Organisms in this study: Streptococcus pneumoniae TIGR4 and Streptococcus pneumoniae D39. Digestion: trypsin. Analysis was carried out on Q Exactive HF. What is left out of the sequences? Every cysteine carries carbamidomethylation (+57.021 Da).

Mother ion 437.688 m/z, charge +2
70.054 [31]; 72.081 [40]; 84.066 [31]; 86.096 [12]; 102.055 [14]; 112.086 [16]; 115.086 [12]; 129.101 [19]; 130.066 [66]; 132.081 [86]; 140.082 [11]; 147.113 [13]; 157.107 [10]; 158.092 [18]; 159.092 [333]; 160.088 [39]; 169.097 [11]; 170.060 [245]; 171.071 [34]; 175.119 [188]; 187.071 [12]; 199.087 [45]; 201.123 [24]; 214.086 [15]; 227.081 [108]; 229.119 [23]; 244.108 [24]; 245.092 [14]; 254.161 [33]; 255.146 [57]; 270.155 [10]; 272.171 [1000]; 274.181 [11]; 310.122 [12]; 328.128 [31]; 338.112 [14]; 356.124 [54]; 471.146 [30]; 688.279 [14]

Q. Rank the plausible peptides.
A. {"WGEDDPR": "strong, 95%"}

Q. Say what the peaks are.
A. 272.171 -> y2, 159.092 -> W immonium, 175.119 -> y1, 255.146 -> y2-NH3, 254.161 -> y2-H2O, 244.108 -> b2, 158.092 -> y1-NH3, 112.086 -> R-NH3 immonium, 688.279 -> y6, 102.055 -> E immonium, 187.071 -> int(GE), 157.107 -> y1-H2O

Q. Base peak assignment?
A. At m/z 272.171 the ion is y2, which denotes the last 2 residues (PR), charge 1+.

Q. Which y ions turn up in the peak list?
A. y1, y2 and y6.